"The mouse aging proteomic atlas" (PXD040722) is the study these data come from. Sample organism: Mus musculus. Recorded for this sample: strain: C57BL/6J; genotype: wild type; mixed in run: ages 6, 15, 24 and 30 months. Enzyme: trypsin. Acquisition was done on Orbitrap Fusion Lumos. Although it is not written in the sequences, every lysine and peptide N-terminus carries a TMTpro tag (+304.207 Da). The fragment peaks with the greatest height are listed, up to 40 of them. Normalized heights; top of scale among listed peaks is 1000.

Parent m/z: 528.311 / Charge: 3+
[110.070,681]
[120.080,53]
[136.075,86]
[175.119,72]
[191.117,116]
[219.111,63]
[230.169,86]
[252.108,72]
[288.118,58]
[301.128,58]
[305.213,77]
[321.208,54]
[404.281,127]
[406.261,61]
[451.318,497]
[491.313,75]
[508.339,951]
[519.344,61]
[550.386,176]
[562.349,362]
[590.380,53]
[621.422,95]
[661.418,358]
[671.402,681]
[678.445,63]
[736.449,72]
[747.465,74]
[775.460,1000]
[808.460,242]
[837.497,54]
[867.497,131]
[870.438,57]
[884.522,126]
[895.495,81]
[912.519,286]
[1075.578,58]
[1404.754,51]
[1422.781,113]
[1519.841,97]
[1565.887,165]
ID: VSAVNHYGK (high, 99%)
PTMs: only the fixed ones | Elemental formula: C59[13C]14H117N15[15N]4O19 | Calculated monoisotopic mass: 1581.9124 Da | Cleavages seen: 8 of 8 | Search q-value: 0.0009 | Protein: Titin (Ttn, A2ASS6) | Residues: 22335-22343 | Taxon: Mus musculus
Interpreted peaks:
- H immonium, 110.070
- Y immonium, 136.075
- internal-NH, 252.108
- internal-HY, 301.128
- whole tag, 305.213
- b(1), 404.281
- y(1), 451.318
- b(2), 491.313
- y(2), 508.339
- b(3), 562.349
- b(4), 661.418
- y(3), 671.402
- a(5), 747.465
- b(5), 775.460
- y(4), 808.460
- a(6), 884.522
- b(6)-NH3, 895.495
- b(6), 912.519
- b(7), 1075.578